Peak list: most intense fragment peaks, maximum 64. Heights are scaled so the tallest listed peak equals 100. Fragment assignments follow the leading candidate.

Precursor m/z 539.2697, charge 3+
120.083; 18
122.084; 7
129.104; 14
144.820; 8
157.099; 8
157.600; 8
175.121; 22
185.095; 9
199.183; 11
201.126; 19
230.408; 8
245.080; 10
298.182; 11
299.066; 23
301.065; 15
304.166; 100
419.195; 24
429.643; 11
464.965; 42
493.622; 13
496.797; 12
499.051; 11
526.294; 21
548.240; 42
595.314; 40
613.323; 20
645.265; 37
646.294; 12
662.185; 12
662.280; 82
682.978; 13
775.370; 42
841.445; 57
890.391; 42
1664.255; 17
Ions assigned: 175.121 y1 +R, 304.166 y2 +E, 419.195 y3 +D, 548.240 y4 +E, 662.280 y5 +N, 775.370 y6 +L, 890.391 y7 +D, 185.095 b2 +PS, 298.182 b3 +I, 526.294 b5 +LD, 613.323 b6 +S, 841.445 b8 +LD, 595.314 b6-H2O, 157.099 a2, 201.126 int. SI, 245.080 int. ED
Hits:
1. PSILDSLDLNEDER (very high, 99%)
Molecular formula: C67H110N18O28
Cleavages seen: 11 of 13
Protein match: Eukaryotic translation initiation factor 2 subunit 1 (EIF2S1, P05198)
Residues: 160-173
Taxon: Homo sapiens

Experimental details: Organism: Homo sapiens. Ion dissociation was performed by HCD.